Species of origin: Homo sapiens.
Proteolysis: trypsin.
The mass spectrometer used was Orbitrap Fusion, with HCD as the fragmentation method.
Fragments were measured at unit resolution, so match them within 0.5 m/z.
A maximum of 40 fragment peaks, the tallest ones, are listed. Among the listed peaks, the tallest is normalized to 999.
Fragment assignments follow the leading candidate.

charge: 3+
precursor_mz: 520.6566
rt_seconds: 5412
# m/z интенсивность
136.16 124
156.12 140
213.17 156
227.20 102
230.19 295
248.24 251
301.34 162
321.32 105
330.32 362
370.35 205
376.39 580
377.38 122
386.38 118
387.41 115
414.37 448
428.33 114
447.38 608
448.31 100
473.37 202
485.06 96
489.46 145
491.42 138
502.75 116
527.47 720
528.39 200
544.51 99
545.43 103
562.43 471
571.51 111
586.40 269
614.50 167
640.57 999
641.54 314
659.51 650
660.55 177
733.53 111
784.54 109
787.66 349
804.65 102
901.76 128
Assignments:
* 376.39 = y1
* 447.38 = y2
* 562.43 = y3
* 659.51 = y4
* 330.32 = y4 2+
* 301.34 = b1
* 414.37 = b2
* 527.47 = b3
* 640.57 = b4
* 787.66 = b5
* 901.76 = b6
* 544.51 = y3-H2O
* 545.43 = y3-NH3
* 386.38 = a2
* 377.38 = y1 iso1
* 448.31 = y2 iso1
* 528.39 = b3 iso1
* 641.54 = b4 iso1
* 660.55 = y4 iso1
Shortlist: {"(tmt)-AIILFNPDAK(tmt)": "99%"}
Mods: a TMT 6/10/11-plex tag on the N-terminus and a TMT 6/10/11-plex tag on K10
Molecular formula: C68[13C]8H124N14[15N]2O18
Intensity explained: 68%
Cleavages seen: 9 of 9
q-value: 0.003
Source protein: Retinoic acid receptor RXR-beta (RXRB, P28702)
Taxon: Homo sapiens
Order not shown by the fragments: none